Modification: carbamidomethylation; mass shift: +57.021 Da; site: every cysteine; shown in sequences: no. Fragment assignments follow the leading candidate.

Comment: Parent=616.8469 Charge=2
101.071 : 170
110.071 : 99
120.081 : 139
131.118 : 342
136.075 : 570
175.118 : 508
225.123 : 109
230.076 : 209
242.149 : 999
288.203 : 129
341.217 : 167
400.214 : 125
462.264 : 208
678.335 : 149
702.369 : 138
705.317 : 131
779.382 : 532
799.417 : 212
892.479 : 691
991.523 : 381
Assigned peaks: 175.118 y1, 462.264 y4, 678.335 y6, 779.382 y7, 892.479 y8, 991.523 y9, 242.149 b2, 341.217 b3, 225.123 b2-NH3, 101.071 imm. Q
Candidate: LQVLTTDTSVR
Confidence in the match: confident
Modifications: none
Molecular formula: C52H93N15O19
Precursor mass error: +1.6 ppm
Explained intensity: 65%
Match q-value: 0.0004
Neutral mass: 1231.679 Da
Stretches of unproven order: L1-Q2, T6-D7, T8-V10

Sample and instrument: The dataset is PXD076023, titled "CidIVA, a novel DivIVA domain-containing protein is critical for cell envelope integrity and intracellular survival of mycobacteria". Experimental condition: organism: Mycobacterium smegmatis; material: cell lysate immunoprecipitate; treatment: anti-FLAG pull-down; time: 12 h growth. The digest was prepared with trypsin. MS2 spectra: HCD, acquired on orbitrap.